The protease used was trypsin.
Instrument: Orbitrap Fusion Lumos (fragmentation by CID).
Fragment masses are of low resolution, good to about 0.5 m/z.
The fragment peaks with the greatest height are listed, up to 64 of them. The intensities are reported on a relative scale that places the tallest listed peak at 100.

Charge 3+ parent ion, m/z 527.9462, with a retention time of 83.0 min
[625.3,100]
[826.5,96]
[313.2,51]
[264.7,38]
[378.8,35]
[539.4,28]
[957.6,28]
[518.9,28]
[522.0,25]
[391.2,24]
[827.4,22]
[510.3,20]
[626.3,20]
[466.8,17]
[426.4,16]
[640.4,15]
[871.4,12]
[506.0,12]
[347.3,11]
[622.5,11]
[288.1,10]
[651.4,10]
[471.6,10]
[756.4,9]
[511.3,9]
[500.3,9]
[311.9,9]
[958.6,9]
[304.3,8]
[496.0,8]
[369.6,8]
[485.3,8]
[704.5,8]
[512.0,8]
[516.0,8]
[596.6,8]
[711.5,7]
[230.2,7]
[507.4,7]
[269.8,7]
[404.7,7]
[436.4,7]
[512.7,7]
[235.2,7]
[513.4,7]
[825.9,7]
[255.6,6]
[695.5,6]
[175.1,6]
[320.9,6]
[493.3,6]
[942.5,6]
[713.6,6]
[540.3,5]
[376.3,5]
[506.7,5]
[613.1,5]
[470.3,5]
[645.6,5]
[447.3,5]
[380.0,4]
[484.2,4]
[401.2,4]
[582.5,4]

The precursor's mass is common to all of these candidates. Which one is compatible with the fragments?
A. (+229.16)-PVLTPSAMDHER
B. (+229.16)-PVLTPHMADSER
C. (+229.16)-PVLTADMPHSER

C, that is, (+229.16)-PVLTADMPHSER. Matched b and y ions: 10 for A, 12 for B and 21 for C.

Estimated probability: 0.99
Peak annotations: 175.1 -> y1, 304.3 -> y2, 391.2 -> y3, 264.7 -> y4^2, 625.3 -> y5, 313.2 -> y5^2, 756.4 -> y6, 378.8 -> y6^2, 871.4 -> y7, 436.4 -> y7^2, 942.5 -> y8, 426.4 -> b2, 539.4 -> b3, 640.4 -> b4, 711.5 -> b5, 826.5 -> b6, 957.6 -> b7, 596.6 -> b9^2, 704.5 -> b11^2, 510.3 -> y4-18, 622.5 -> b4-18, 470.3 -> b7-18^2, 518.9 -> b8-18^2, 540.3 -> b3+i, 626.3 -> y5+i, 827.4 -> b6+i, 958.6 -> b7+i